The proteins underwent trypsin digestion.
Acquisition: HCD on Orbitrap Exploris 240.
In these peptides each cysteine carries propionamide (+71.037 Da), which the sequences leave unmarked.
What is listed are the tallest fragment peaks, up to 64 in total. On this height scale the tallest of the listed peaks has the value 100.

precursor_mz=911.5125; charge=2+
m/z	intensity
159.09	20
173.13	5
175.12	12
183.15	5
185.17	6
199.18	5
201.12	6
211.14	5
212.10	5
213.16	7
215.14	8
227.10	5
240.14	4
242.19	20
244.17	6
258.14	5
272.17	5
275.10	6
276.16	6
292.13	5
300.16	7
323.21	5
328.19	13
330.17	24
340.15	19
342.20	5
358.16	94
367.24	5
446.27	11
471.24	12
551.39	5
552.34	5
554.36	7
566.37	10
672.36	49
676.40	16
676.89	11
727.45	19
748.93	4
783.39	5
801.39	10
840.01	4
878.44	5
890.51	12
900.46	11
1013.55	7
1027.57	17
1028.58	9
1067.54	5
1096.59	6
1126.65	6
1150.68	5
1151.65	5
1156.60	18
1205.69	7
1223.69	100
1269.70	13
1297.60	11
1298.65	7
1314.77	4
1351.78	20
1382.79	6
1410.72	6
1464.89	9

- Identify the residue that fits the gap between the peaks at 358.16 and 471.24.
  The distance between the peaks is 113.08, which fits the residue mass of leucine or isoleucine (L/I), 113.08.

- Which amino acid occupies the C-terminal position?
  The residue is lysine (K).

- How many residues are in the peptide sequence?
  Residues: 16.

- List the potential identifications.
  [Formyl]-DTIIKPLLVEPEGLEK
Probability: 85%
Close rivals: none

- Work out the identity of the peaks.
  276.16: y(2)+ | 446.27: y(4)+ | 672.36: y(6)+ | 801.39: y(7)+ | 900.46: y(8)+ | 1013.55: y(9)+ | 1126.65: y(10)+ | 1223.69: y(11)+ | 1351.78: y(12)+ | 676.40: y(12)++ | 1464.89: y(13)+ | 840.01: y(15)++ | 358.16: b(3)+ | 471.24: b(4)+ | 1150.68: b(10)+ | 258.14: y(2)-H2O+ | 783.39: y(7)-H2O+ | 1205.69: y(11)-H2O+ | 340.15: b(3)-H2O+ | 330.17: a(3)+ | 183.15: int(PL-CO) | 185.17: int(LV-CO) | 211.14: int(PL) | 213.16: int(LV) | 215.14: int(TI) | 227.10: int(EP) | 242.19: int(IK) | 342.20: int(LVE) | 552.34: int(PLLVE)

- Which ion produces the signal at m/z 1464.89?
  The signal at m/z 1464.89 corresponds to y(13)+, namely the last 13 residues (IKPLLVEPEGLEK), charge 1+.

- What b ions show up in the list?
  b3, b4 and b10.

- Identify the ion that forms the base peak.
  m/z 1223.69 is due to y(11)+, that is, the last 11 residues (PLLVEPEGLEK), charge 1+.